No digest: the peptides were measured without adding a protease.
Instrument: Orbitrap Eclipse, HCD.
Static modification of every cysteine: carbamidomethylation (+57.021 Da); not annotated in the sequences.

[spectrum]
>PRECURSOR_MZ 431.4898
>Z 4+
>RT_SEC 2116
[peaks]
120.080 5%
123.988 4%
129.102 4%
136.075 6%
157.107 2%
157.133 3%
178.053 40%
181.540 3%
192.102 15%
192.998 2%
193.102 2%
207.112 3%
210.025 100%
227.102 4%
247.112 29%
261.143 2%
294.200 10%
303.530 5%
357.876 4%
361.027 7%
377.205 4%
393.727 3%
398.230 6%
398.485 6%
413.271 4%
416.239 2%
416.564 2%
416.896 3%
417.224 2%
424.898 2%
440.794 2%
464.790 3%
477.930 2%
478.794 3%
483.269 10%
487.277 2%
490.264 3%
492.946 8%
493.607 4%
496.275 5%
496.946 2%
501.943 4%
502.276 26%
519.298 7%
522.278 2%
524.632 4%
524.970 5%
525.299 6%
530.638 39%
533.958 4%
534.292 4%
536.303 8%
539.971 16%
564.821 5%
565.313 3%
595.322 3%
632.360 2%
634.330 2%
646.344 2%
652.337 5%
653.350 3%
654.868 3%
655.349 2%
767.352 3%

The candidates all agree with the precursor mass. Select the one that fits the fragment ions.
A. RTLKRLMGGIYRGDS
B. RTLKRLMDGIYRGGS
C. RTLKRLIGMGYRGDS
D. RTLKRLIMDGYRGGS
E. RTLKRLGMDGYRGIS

E fits best. Matched ions (b and y): 2 for A, 4 for B, 1 for C, 1 for D and 11 for E.

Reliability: confident
Explained peaks: 136.075 = immonium Y | 357.876 = b9+++ | 413.271 = b7++ | 478.794 = b8++ | 483.269 = b12+++ | 502.276 = b13+++ | 536.303 = b9++ | 539.971 = b14+++ | 564.821 = b10++ | 595.322 = y5 | 634.330 = y6-H2O | 646.344 = b11++ | 652.337 = y6